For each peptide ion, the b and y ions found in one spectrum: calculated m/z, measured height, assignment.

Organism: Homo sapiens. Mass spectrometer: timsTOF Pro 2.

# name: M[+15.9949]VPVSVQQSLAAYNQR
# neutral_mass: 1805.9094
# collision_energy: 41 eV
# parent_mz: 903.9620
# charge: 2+
#mz|intensity|annotation
247.111|668|b2
417.220|361|y3
580.284|789|y4
651.321|54|y5
922.474|1000|y8
1178.591|512|y10
1364.692|614|y12
//

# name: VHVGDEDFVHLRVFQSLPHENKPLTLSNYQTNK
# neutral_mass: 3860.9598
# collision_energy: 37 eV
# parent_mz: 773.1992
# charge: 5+
#mz|intensity|annotation
237.135|403|b2
327.166|982|y5 2+
336.203|353|b3
362.203|380|y3
393.224|385|b4
484.246|665|y8 2+
568.262|674|b10 2+
637.294|457|b6
639.838|638|y11 2+
653.325|959|y5
703.886|724|y12 2+
752.321|484|b7
760.907|932|y13 2+
767.368|303|y6
825.428|647|y14 2+
854.400|1000|y7
889.952|874|b15 2+
893.958|819|y15 2+
899.389|294|b8
933.468|502|b16 2+
942.484|937|y16 2+
967.484|253|y8
990.010|466|b17 2+
1042.542|706|y18 2+
1068.532|434|y9
1278.669|651|y11
//

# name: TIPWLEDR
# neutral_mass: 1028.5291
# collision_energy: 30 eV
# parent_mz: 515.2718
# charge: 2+
#mz|intensity|annotation
290.146|269|y2
419.188|257|y3
498.271|272|b4
532.273|786|y4
718.352|379|y5
815.405|1000|y6
//

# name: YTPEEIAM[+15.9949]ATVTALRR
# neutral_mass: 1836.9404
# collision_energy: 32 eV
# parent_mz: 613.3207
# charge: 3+
#mz|intensity|annotation
444.304|1000|y3
553.311|686|y10 2+
674.374|758|y12 2+
738.896|797|y13 2+
787.422|974|y14 2+
804.377|621|b7
837.946|882|y15 2+
//

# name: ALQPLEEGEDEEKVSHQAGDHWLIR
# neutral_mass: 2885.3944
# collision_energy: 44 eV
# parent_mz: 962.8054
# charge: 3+
#mz|intensity|annotation
313.187|573|b3
652.366|395|b6
724.425|654|y5
781.409|503|b7
896.423|1000|b16 2+
896.474|103|y7
960.453|368|b17 2+
967.473|676|b9
967.511|427|y8
1053.504|530|y18 2+
1118.025|865|y19 2+
1182.546|773|y20 2+
1211.543|416|b11
1239.088|833|y21 2+
1287.615|741|y22 2+
//

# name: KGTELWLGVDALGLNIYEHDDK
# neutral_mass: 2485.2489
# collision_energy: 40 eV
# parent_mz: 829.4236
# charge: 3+
#mz|intensity|annotation
416.214|640|b4
443.245|932|b8 2+
529.298|583|b5
550.293|474|b10 2+
573.775|840|y9 2+
602.286|949|y10 2+
643.268|749|y5
658.828|960|y11 2+
670.864|886|b13 2+
784.428|1000|b15 2+
806.332|611|y6
828.461|623|b7
829.905|486|y15 2+
885.483|223|b8
919.416|360|y7
984.551|806|b9
1033.458|131|y8
1055.552|743|b19 2+
1099.578|560|b10
1113.066|257|b20 2+
1170.579|417|b21 2+
1170.615|194|b11
1179.584|617|y21 2+
1203.564|708|y10
1283.699|560|b12
1316.648|371|y11
1340.721|600|b13
1567.848|206|b15
//

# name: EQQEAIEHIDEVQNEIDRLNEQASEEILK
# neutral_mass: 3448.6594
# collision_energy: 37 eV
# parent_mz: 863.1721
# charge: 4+
#mz|intensity|annotation
715.386|1000|y12 2+
718.398|565|y6
772.899|986|y13 2+
789.435|621|y7
917.494|697|y8
950.984|841|y16 2+
1015.013|952|y17 2+
1046.536|655|y9
1064.548|731|y18 2+
1129.069|414|y19 2+
1186.582|669|y20 2+
//

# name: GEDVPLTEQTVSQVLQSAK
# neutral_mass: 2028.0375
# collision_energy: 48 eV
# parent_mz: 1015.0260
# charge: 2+
#mz|intensity|annotation
302.098|391|b3
305.182|492|y3
401.167|418|b4
433.241|405|y4
498.219|472|b5
546.325|428|y5
645.393|358|y6
712.351|375|b7
841.394|398|b8
860.484|1000|y8
959.552|251|y9
969.452|271|b9
1060.600|304|y10
1169.568|268|b11
1188.658|197|y11
1317.701|405|y12
1531.833|268|y14
1628.885|197|y15
//

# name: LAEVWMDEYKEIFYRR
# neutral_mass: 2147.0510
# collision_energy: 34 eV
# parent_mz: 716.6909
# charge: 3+
#mz|intensity|annotation
314.171|435|b3
413.239|912|b4
506.290|336|y7 2+
587.822|272|y8 2+
599.319|163|b5
652.343|346|y9 2+
709.857|424|y10 2+
754.361|318|b12 2+
775.377|654|y11 2+
868.417|812|y12 2+
917.951|318|y13 2+
982.472|1000|y14 2+
1017.991|763|y15 2+
//

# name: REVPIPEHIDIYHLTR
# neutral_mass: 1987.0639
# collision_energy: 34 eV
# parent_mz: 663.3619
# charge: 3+
#mz|intensity|annotation
276.167|554|y2
345.190|1000|y5 2+
385.219|840|b3
401.732|206|y6 2+
479.759|680|b8 2+
526.310|606|y4
536.301|668|b9 2+
584.317|869|y9 2+
593.814|686|b10 2+
595.356|537|b5
650.356|840|b11 2+
689.373|680|y5
697.365|909|y11 2+
821.452|617|b7
917.484|703|y7
1030.568|611|y8
//